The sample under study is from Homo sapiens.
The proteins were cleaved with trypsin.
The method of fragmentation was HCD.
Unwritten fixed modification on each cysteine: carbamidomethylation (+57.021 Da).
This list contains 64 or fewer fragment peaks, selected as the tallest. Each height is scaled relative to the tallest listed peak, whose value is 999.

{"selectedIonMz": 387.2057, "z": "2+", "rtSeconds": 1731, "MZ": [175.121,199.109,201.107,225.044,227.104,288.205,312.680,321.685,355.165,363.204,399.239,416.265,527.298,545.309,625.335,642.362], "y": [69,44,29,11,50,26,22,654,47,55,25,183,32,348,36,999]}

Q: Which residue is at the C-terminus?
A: R (arginine).

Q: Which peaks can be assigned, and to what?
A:
y1+ 175.121
y2+ 288.205
y3+ 416.265
y4+ 545.309
y5+ 642.362
y5++ 321.685
y3-NH3+ 399.239
y4-H2O+ 527.298
y5-NH3+ 625.335
y5-H2O++ 312.680
a2+ 201.107
PE-CO internal 199.109
PE internal 227.104
PEQ internal 355.165

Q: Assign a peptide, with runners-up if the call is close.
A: MPEQIR
ID confidence: almost certain

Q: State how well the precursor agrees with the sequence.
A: The error is +8.6 ppm, given a calculated m/z of 387.2024.